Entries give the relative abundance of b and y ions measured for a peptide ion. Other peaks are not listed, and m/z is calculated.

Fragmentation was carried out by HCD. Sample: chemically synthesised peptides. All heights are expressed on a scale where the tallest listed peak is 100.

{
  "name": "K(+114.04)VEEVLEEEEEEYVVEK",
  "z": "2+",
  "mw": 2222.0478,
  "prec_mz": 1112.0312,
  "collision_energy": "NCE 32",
  "x": [147.1128,276.1554,342.2136,375.2238,471.2562,474.2922,600.2988,637.3555,699.3672,729.3358,766.3981,812.4512,895.4407,941.4938,1024.4833,1070.5364,1153.5259,1282.5685,1411.6111,1524.6952,1749.7701,1881.8488],
  "int": [33.0,47.0,77.0,100.0,80.0,57.0,64.0,60.0,77.0,36.0,36.0,53.0,23.0,22.0,36.0,20.0,44.0,59.0,63.0,72.0,15.0,27.0],
  "ion": ["y1","y2","b2","y3","b3","y4","b4","y5","b5","b11^2","y6","b6","y7","b7","y8","b8","y9","y10","y11","y12","b13","y15"]
}

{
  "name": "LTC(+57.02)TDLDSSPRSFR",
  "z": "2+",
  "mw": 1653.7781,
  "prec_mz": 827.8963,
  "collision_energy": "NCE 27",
  "x": [175.1190,215.1390,322.1874,375.1697,409.2194,418.7223,476.2358,532.7778,590.2913,591.2443,640.8151,662.3733,704.3284,720.8304,749.4053,771.3543,836.4373,951.4643,1064.5483,1246.5732,1480.6737],
  "int": [15.0,3.0,3.0,4.0,7.0,56.0,4.0,100.0,6.0,14.0,3.0,5.0,5.0,16.0,3.0,8.0,67.0,6.0,6.0,5.0,9.0],
  "ion": ["y1","b2","y2","b3","y3","y7^2","y8^2","y9^2","y10^2","b5","y11^2","y5","b6","y12^2","y6","y13^2","y7","y8","y9","b11","b13"]
}

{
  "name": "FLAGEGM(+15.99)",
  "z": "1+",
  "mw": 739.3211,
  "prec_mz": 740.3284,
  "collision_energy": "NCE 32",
  "x": [166.0532,223.0747,261.1598,332.1969,352.1173,389.2183,409.1388,480.1759,518.2609,575.2824,593.2599],
  "int": [41.0,100.0,43.0,11.0,9.0,9.0,30.0,46.0,7.0,3.0,6.0],
  "ion": ["y1","y2","b2","b3","y3","b4","y4","y5","b5","b6","y6"]
}

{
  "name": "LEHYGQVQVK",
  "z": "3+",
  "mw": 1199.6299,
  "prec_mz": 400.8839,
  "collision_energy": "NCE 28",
  "x": [147.1128,187.6235,190.6001,237.1577,243.1339,246.1812,300.6425,364.6718,374.2398,380.1928,414.2060,473.3082,479.7589,527.7695,543.2562,544.2802,600.2776,601.3668,658.3882,728.3362,821.4516,827.4046,955.4632],
  "int": [57.1,1.2,3.6,10.7,4.8,63.1,1.2,15.5,48.8,57.1,8.3,100.0,46.4,6.0,11.9,73.8,25.0,15.5,61.9,69.0,81.0,14.3,4.8],
  "ion": ["y1","y3^2","b3^2","y4^2","b2","y2","b5^2","b6^2","y3","b3","b7^2","y4","y8^2","b9^2","b4","y9^2","b5","y5","y6","b6","y7","b7","b8"]
}

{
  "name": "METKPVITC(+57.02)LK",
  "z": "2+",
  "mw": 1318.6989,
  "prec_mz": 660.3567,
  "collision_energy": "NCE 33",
  "x": [147.1128,260.1969,261.0904,362.1380,415.7439,420.2275,479.7914,521.2752,530.3152,634.3593,733.4277,830.4804,958.5754,1059.6230],
  "int": [22.0,8.0,21.0,9.0,6.0,9.0,5.0,14.0,6.0,11.0,5.0,100.0,9.0,12.0],
  "ion": ["y1","y2","b2","b3","y7^2","y3","y8^2","y4","y9^2","y5","y6","y7","y8","y9"]
}

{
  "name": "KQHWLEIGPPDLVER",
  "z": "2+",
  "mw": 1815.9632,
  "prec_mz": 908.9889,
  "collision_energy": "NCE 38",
  "x": [175.1190,257.1608,304.1616,394.2197,403.2299,516.3140,580.2991,631.3409,651.3355,693.3831,728.3937,780.9121,822.4257,825.4465,882.4680,935.5098,992.5312,995.5520,1124.5946,1237.6787,1423.7579,1560.8169],
  "int": [56.0,13.0,8.0,19.0,7.0,97.0,10.0,5.0,13.0,7.0,8.0,4.0,12.0,46.0,100.0,7.0,3.0,63.0,58.0,82.0,61.0,10.0],
  "ion": ["y1","b2","y2","b3","y3","y4","b4","y5","b11^2","b5","y6","y13^2","b6","y7","y8","b7","b8","y9","y10","y11","y12","y13"]
}

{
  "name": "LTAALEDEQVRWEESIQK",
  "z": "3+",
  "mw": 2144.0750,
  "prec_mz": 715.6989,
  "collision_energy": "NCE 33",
  "x": [147.1128,215.1390,275.1714,286.1761,357.2133,388.2554,470.2973,475.2875,538.2802,587.8144,604.3301,651.8437,716.3650,733.3727,773.8784,838.3997,894.9418,919.4520,930.4603,965.9789,1016.5027,1075.5531,1174.6215,1302.6801,1546.7496,1675.7922],
  "int": [35.4,70.8,53.1,13.5,32.3,10.4,2.1,32.3,2.1,4.2,15.6,9.4,68.8,7.3,45.8,75.0,83.3,9.4,68.8,100.0,29.2,13.5,7.3,6.2,6.2,2.1],
  "ion": ["y1","b2","y2","b3","b4","y3","b5","y4","y8^2","y9^2","y5","y10^2","y11^2","y6","y12^2","y13^2","y14^2","y7","y15^2","y16^2","y17^2","y8","y9","y10","y12","y13"]
}

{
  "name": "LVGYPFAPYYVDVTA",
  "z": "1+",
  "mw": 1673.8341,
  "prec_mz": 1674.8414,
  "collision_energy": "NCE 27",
  "x": [213.1598,270.1812,433.2445,530.2973,667.3297,677.3657,748.4028,845.4556,927.4458,998.4829,1008.5189,1171.5823,1242.6041,1270.6506,1385.6776,1405.6675,1462.6890,1484.7460],
  "int": [4.0,5.0,8.0,3.0,6.0,8.0,57.0,4.0,100.0,22.0,20.0,18.0,53.0,16.0,10.0,6.0,6.0,9.0],
  "ion": ["b2","b3","b4","b5","y6","b6","b7","b8","y8","y9","b9","b10","y11","b11","b12","y12","y13","b13"]
}

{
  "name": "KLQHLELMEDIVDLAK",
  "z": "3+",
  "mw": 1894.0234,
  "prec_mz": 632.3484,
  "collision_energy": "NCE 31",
  "x": [147.1128,218.1499,242.1863,254.1555,310.6976,329.7103,331.2340,370.2449,375.2189,431.7609,446.2609,497.2811,507.3038,517.2653,545.3293,561.8024,619.3159,620.3879,638.3287,658.4134,675.8579,749.4304,763.4001,773.4404,782.9056,862.5145,883.9715,902.4829,993.5550,1033.5234,1122.5975,1146.6075,1237.6245,1275.6500,1388.7341],
  "int": [20.0,20.0,1.0,6.0,10.0,2.0,28.0,7.0,75.0,85.0,41.0,24.0,41.0,5.0,60.0,18.0,48.0,16.0,2.0,33.0,5.0,51.0,9.0,78.0,11.0,60.0,3.0,100.0,16.0,49.0,5.0,21.0,12.0,8.0,1.0],
  "ion": ["y1","y2","b2","b4^2","b5^2","y6^2","y3","b3","b6^2","b7^2","y4","b8^2","b4","y9^2","y5","b9^2","b10^2","b5","y11^2","y6","b11^2","b6","y13^2","y7","b13^2","b7","y15^2","y8","b8","y9","b9","y10","b10","y11","y12"]
}

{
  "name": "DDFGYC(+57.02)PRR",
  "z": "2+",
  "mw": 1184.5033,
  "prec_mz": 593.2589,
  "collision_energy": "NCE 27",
  "x": [175.1190,231.0612,378.1296,404.6978,428.2728,435.1510,478.2320,535.7454,588.3035,598.2144,1011.3989],
  "int": [7.0,2.0,1.0,2.0,2.0,3.0,100.0,44.0,1.0,2.0,3.0],
  "ion": ["y1","b2","b3","y6^2","y3","b4","y7^2","y8^2","y4","b5","b8"]
}

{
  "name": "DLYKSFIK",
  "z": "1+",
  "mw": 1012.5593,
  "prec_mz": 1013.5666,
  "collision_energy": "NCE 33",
  "x": [147.1128,229.1183,260.1969,392.1816,407.2653,494.2973,520.2766,607.3086,622.3923,754.3770,785.4556,867.4611,898.5397],
  "int": [17.0,39.0,25.0,32.0,20.0,100.0,18.0,67.0,34.0,45.0,21.0,27.0,14.0],
  "ion": ["y1","b2","y2","b3","y3","y4","b4","b5","y5","b6","y6","b7","y7"]
}